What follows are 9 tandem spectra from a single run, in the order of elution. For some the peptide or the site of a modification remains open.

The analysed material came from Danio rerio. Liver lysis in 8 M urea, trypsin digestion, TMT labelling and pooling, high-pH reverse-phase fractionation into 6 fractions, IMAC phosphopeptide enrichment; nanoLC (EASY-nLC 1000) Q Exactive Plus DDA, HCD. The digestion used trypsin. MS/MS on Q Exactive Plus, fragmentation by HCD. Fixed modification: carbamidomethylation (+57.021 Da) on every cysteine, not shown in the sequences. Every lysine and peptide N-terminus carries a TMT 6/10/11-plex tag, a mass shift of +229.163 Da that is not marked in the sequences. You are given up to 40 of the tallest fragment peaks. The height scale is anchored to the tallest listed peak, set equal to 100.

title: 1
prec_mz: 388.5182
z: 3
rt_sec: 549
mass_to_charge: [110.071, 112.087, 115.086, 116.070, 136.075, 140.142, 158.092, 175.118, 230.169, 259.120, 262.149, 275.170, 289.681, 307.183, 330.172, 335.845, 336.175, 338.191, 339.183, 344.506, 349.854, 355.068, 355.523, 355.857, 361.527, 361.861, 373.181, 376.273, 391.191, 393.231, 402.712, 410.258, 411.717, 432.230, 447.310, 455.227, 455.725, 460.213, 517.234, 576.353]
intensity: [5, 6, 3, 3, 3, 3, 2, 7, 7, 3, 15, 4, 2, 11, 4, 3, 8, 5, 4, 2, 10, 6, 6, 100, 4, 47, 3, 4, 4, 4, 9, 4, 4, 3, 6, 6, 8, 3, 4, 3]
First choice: YRGS[+79.9663]ESR
Match confidence: good, 90%
Could also be: nothing close
Fragment assignments: {"parent-H3PO4³⁺": 355.86, "y(2)": 262.15, "b(5)-H3PO4²⁺": 402.71, "tag ion": 230.17, "y(1)": 175.12, "immonium R-NH3": 112.09, "b(4)-H3PO4²⁺": 338.19, "y(5)-H3PO4": 517.23, "b(1)": 393.23, "y(3)": 391.19, "b(2)²⁺": 275.17, "immonium Y": 136.08, "y(3)-H2O": 373.18, "y(4)-H3PO4": 460.21, "y(5)-H3PO4²⁺": 259.12, "y(1)-NH3": 158.09}

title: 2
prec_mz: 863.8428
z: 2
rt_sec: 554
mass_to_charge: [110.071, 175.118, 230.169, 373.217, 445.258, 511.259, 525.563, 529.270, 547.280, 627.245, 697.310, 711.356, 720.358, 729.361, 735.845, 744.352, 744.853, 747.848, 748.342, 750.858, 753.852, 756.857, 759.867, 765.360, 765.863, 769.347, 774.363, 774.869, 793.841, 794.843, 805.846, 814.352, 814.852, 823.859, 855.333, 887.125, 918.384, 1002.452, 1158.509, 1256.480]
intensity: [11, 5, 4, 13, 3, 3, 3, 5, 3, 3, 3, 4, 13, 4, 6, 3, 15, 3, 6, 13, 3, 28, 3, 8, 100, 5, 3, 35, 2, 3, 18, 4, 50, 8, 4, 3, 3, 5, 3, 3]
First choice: SQGCS[+79.9663]RDSS[+79.9663]PTR
Match confidence: speculative, 35%
Could also be: S[+79.9663]QGCSRDSS[+79.9663]PTR, speculative, 5%
These differ only in where the modification sits.
Fragment assignments (best match): {"parent-H3PO4²⁺": 814.85, "y(3)": 373.22, "y(5)-H3PO4": 529.27, "b(7)-H3PO4": 1002.45, "y(1)": 175.12, "parent-NH3²⁺": 855.33, "tag ion": 230.17, "b(9)-H3PO4": 1256.48, "y(5)": 627.25, "b(2)": 445.26}

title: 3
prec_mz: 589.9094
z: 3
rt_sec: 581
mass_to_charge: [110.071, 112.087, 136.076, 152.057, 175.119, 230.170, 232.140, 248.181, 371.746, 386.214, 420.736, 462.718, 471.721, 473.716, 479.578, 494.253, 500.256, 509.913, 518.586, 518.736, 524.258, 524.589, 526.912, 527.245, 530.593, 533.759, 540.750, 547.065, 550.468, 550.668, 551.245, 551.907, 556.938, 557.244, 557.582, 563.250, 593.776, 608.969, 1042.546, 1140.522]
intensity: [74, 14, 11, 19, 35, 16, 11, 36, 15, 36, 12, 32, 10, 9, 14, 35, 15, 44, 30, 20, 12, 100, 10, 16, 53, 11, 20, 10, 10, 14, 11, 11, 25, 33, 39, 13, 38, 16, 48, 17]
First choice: unknown

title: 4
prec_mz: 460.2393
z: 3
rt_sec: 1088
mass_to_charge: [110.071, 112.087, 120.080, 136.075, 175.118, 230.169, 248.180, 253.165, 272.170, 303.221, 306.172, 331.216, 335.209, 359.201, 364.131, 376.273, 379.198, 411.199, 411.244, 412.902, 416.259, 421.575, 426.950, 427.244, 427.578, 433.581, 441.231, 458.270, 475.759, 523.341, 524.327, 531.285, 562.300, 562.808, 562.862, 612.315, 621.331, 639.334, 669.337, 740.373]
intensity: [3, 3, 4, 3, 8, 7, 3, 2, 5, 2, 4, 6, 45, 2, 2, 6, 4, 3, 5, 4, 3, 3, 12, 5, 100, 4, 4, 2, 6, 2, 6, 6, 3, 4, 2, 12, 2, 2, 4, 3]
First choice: TPS[+79.9663]DGAIRPR
Match confidence: good, 95%
Could also be: nothing close
Fragment assignments: {"parent-H3PO4³⁺": 427.58, "y(6)²⁺": 335.21, "b(4)-H3PO4": 612.32, "y(1)": 175.12, "tag ion": 230.17, "y(4)-NH3": 524.33, "y(9)-H3PO4²⁺": 475.76, "b(1)": 331.22, "y(3)-NH3": 411.24, "y(8)-H3PO4²⁺": 427.24, "y(2)": 272.17, "b(5)-H3PO4": 669.34, "b(6)-H3PO4": 740.37, "immonium R-NH3": 112.09, "a(1)": 303.22}

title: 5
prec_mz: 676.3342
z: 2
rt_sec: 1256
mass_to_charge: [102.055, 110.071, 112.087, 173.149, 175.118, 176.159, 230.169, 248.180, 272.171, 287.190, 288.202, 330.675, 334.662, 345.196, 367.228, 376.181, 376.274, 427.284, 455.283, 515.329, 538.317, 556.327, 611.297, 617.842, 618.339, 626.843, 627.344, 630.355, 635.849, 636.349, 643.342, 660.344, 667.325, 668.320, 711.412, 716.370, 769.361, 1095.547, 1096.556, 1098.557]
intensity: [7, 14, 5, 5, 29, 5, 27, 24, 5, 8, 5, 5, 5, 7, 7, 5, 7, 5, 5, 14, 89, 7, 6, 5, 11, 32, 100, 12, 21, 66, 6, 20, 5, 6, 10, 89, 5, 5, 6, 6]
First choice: GPAT[+79.9663]PPPYSR
Match confidence: tentative, 55%
Could also be: nothing close
Fragment assignments: {"parent-H3PO4²⁺": 627.34, "y(6)": 716.37, "b(4)-H3PO4": 538.32, "y(1)": 175.12, "tag ion": 230.17, "b(1)": 287.19, "a(3)": 427.28, "b(3)": 455.28, "parent-H2O²⁺": 667.33, "immonium R-NH3": 112.09}

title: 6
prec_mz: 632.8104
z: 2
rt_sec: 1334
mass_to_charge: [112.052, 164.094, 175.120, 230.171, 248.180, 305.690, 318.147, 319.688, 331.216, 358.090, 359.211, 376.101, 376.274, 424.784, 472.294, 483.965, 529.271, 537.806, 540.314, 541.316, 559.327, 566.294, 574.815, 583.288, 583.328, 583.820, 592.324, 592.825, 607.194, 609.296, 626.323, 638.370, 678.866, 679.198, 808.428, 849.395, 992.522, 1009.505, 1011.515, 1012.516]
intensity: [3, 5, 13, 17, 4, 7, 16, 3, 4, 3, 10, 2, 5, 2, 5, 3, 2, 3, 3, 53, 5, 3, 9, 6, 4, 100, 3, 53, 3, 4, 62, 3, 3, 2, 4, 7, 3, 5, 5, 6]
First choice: ELS[+79.9663]PPQER
Match confidence: good, 90%
Could also be: nothing close
Fragment assignments: {"parent-H3PO4²⁺": 583.82, "y(5)": 626.32, "b(3)-H3PO4": 541.32, "tag ion": 230.17, "y(1)": 175.12, "b(1)": 359.21, "b(2)": 472.29, "a(1)": 331.22, "y(7)-H3PO4": 808.43, "y(5)-NH3": 609.30, "b(4)-H3PO4": 638.37, "b(7)-H3PO4": 992.52, "y(4)": 529.27}

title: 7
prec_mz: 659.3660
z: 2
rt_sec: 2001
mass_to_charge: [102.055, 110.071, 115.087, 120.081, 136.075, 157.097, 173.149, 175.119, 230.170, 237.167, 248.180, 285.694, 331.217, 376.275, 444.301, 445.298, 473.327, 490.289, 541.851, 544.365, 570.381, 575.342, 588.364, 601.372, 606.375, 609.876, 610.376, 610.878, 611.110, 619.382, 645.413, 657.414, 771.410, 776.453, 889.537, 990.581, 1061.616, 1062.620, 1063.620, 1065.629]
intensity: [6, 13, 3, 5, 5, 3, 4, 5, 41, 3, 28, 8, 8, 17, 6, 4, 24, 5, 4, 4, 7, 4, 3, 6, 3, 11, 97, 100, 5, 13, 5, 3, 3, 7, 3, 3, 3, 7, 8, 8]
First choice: TIMTVS[+79.9663]K
Match confidence: good, 85%
Could also be: TIMT[+79.9663]VSK, speculative, 5%
These differ only in where the modification sits.
Fragment assignments (best match): {"parent-H3PO4²⁺ M+1": 610.88, "parent-H3PO4²⁺": 610.38, "tag ion": 230.17, "y(1)": 376.28, "b(1)": 331.22, "y(5)-H3PO4": 776.45, "b(2)": 444.30, "y(4)-H3PO4": 645.41, "y(3)-H3PO4": 544.37, "b(3)": 575.34, "y(2)-H3PO4": 445.30, "y(6)-H3PO4": 889.54}

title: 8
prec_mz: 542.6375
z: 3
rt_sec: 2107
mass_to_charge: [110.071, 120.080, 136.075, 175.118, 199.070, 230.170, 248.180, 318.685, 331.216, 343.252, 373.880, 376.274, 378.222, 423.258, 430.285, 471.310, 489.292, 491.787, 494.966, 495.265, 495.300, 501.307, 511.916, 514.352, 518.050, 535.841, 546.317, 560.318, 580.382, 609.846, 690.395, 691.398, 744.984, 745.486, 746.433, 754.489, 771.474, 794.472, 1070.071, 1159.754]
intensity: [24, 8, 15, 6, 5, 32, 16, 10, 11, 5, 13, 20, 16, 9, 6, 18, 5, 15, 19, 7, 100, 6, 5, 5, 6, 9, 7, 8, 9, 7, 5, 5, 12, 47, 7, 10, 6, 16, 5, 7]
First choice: no confident match

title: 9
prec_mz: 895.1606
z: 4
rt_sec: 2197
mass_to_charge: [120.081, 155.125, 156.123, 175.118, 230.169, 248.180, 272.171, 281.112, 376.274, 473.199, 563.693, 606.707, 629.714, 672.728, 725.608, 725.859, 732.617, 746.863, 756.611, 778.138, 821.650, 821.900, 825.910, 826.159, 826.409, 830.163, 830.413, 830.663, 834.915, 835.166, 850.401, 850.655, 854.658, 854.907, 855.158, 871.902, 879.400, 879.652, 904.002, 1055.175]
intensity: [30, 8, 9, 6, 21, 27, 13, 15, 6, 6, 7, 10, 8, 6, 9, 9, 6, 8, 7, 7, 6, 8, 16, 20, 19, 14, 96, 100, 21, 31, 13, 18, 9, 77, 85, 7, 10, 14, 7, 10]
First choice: unknown